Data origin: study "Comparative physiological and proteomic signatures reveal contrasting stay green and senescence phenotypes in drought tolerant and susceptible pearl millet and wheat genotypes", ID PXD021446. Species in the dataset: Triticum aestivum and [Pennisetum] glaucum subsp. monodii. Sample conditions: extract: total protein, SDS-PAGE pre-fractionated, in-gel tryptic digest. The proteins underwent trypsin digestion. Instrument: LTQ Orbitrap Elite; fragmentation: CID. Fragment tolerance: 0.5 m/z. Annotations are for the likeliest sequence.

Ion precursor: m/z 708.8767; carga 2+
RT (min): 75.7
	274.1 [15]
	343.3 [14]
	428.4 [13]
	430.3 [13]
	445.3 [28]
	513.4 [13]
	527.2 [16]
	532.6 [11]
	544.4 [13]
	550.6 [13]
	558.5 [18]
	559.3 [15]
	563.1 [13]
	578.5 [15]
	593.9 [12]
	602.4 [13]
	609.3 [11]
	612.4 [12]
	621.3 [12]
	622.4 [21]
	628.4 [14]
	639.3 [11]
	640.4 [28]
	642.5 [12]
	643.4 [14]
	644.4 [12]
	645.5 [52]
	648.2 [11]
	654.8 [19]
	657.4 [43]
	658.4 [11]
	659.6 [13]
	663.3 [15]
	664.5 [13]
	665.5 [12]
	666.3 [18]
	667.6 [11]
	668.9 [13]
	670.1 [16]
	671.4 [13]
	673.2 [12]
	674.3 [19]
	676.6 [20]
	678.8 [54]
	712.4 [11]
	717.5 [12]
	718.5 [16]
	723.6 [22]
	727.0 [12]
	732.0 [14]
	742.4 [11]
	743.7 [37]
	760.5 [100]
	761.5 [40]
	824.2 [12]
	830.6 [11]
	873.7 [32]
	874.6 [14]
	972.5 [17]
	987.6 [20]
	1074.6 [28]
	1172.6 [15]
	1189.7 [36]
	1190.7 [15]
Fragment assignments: [(274.1, "y2"), (445.3, "y3"), (558.5, "y4"), (645.5, "y5"), (760.5, "y6"), (873.7, "y7"), (987.6, "y8"), (1074.6, "y9"), (1189.7, "y10"), (343.3, "b3"), (430.3, "b4"), (544.4, "b5"), (657.4, "b6"), (972.5, "b9"), (527.2, "b5-NH3"), (640.4, "b6-NH3"), (428.4, "y3-NH3 or y7-H2O²⁺"), (658.4, "b6+i"), (761.5, "y6+i"), (874.6, "y7+i"), (1190.7, "y10+i")]
Candidate: NLDSNIDSLK(+43.01)VR [probable]
Mods: carbamylation on K10
Chemical formula: C58H101N19O22
Theoretical neutral mass: 1415.7369 Da
Precursor mass error: +1.4 ppm
Share of listed intensity explained: 46%
Bond coverage: 9 of 11
Observed mass: 1415.739 Da
Order taken from the database: N1-L2, V11-R12